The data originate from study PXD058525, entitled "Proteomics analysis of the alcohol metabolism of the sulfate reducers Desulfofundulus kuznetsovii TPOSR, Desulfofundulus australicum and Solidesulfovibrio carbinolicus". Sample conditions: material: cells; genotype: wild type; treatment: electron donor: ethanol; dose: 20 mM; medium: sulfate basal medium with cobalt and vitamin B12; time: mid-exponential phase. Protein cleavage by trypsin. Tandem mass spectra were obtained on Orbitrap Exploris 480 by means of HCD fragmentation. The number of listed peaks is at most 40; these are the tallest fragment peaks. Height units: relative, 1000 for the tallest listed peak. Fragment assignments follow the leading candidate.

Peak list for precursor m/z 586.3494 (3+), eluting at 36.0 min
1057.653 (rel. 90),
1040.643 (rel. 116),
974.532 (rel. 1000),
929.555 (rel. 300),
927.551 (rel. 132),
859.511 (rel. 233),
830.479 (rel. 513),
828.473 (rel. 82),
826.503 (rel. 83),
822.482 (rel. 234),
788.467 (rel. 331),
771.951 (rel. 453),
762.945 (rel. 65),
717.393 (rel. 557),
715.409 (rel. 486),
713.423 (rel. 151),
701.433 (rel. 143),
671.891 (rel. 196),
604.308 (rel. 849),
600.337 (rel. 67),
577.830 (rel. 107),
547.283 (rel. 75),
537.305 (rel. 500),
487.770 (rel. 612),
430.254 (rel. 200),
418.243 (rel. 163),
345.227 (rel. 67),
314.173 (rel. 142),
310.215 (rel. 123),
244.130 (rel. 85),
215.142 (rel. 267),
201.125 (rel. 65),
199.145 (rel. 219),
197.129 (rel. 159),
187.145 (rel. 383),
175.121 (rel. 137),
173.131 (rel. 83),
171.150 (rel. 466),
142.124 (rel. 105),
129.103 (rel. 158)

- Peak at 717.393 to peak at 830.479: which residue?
  The two peaks differ by 113.086; this matches leucine or isoleucine (L/I), residue mass 113.084.

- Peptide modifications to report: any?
  No, none.

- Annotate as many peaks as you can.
  175.121 y1
418.243 y4
547.283 y5
604.308 y6
717.393 y7
830.479 y8
929.555 y9
1057.653 y10
671.891 y13²⁺
715.409 y14²⁺
771.951 y15²⁺
822.482 y16²⁺
215.142 b2
927.551 b9
1040.643 b10
577.830 y11-H2O²⁺
762.945 y15-H2O²⁺
197.129 b2-H2O
310.215 b3-H2O
187.145 a2
173.131 internal LS-CO
201.125 internal LS
244.130 internal DK

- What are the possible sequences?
  LTLSGIDKVLLGETAAR, near certain, 99%

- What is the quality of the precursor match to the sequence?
  Calculated m/z: 586.3438; error: +9.6 ppm.

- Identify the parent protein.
  Large ribosomal subunit protein uL6 (rplF, A0A4P6HSQ8, Solidesulfovibrio carbinolicus), residues 130 to 146.